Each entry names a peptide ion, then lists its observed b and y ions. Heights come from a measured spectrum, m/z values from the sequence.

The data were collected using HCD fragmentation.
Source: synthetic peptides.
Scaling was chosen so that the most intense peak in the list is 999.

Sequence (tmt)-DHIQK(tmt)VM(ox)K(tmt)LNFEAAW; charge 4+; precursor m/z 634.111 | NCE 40
205.097 999 y1
241.632 70 b2++
276.134 280 y2
298.174 30 b3++
345.197 390 b1
360.890 160 b5+++
362.203 90 b4++
393.913 80 b6+++
442.925 40 b7+++
482.256 360 b2
540.832 130 b5++
562.011 50 b8+++
590.366 110 b6++
595.340 80 b3
599.706 30 b9+++
637.720 120 b10+++
686.743 50 b11+++
729.757 140 b12+++
730.415 100 y14+++
753.436 50 b13+++

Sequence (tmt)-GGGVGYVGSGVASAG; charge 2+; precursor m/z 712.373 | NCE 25
147.076 140 y2
234.108 180 y3
305.146 160 y4
401.235 20 b3
404.214 20 y5
461.235 20 y6
500.303 160 b4
557.324 140 b5
605.289 100 y8
704.357 60 y9
720.388 899 b6
819.456 999 b7
876.478 240 b8
963.510 260 b9
1020.531 759 b10
1119.600 380 b11
1190.637 240 b12

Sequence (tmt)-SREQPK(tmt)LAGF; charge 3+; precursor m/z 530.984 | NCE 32
166.086 681 y1
223.108 636 y2
237.155 227 b2++
294.145 136 y3
301.677 522 b3++
365.706 454 b4++
431.273 204 y6++
592.861 363 b6++
602.346 591 b3
649.403 431 b7++
684.922 522 b8++
730.405 159 b4
764.487 182 y5
827.457 136 b5
861.540 999 y6
989.598 273 y7

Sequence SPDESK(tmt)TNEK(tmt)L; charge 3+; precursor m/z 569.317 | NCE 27
185.092 156 b2
300.119 281 b3
429.162 271 b4
437.229 760 b6++
487.753 229 b7++
489.360 625 y2
516.194 146 b5
544.775 239 b8++
595.879 604 y6++
609.296 395 b9++
618.402 562 y3
639.395 999 y7++
703.916 562 y8++
732.445 260 y4
761.430 614 y9++
833.493 510 y5

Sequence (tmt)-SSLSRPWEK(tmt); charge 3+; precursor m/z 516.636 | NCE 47
317.202 360 b1
376.276 829 y1
380.729 130 b5++
394.729 70 y4++
404.234 999 b2
472.779 20 y5++
505.318 779 y2
517.318 669 b3
522.295 30 b7++
586.817 60 b8++
604.350 320 b4
616.353 70 y8++
691.398 460 y3
788.450 500 y4

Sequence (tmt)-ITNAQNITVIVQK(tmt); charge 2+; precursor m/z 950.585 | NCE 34
343.254 649 b1
376.276 999 y1
444.302 370 b2
504.334 689 y2
558.345 300 b3
603.403 729 y3
629.382 350 b4
716.487 440 y4
757.441 420 b5
815.555 200 y5
871.484 500 b6
916.603 519 y6
984.568 390 b7
1029.687 160 y7
1085.615 240 b8
1143.730 190 y8
1184.684 280 b9
1271.788 130 y9
1297.768 290 b10
1396.836 150 b11
1456.869 80 y11
1524.895 110 b12
1557.916 180 y12

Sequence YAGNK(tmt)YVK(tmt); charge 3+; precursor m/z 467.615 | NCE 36
235.108 240 b2
292.129 40 b3
376.276 919 y1
382.219 40 b5++
475.344 470 y2
498.336 190 y4++
555.358 140 y5++
583.869 999 y6++
619.387 539 y7++
638.407 380 y3

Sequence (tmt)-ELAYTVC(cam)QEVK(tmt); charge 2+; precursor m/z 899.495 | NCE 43
359.213 999 b1
376.276 440 y1
472.297 649 b2
475.344 260 y2
543.334 739 b3
604.387 110 y3
706.397 330 b4
732.445 60 y4
807.445 250 b5
892.476 110 y5
906.513 70 b6
991.544 30 y6
1066.544 30 b7
1092.592 20 y7
1194.603 20 b8
1255.655 20 y8
1323.645 20 b9

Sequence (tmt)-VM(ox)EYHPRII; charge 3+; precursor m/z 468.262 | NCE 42
132.102 30 y1
245.186 20 y2
249.674 20 y4++
318.203 60 y5++
329.239 340 b1
401.287 70 y3
476.274 140 b2
498.340 999 y4
605.317 160 b3
635.399 110 y5
768.380 30 b4
798.462 20 y6

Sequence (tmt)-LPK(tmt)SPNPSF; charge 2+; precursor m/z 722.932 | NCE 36
166.086 20 y1
253.118 80 y2
343.254 819 b1
350.171 310 y3
440.307 20 b2
442.802 330 b4++
464.214 20 y4
491.328 20 b5++
548.350 999 b6++
551.808 30 y8++
561.267 60 y5
596.876 90 b7++
640.392 200 b8++
648.299 60 y6
797.565 90 b3
884.597 100 b4
1005.557 40 y7
1095.693 180 b6
1102.609 769 y8

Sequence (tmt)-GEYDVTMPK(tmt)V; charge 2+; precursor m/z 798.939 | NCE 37
287.192 90 b1
416.234 240 b2
475.344 50 y2
572.397 999 y3
579.298 100 b3
694.325 829 b4
703.437 180 y4
740.400 140 b9++
793.393 250 b5
804.485 200 y5
894.441 410 b6
903.553 160 y6
1018.580 50 y7
1025.481 300 b7
1122.534 10 b8
1181.644 50 y8
1310.686 10 y9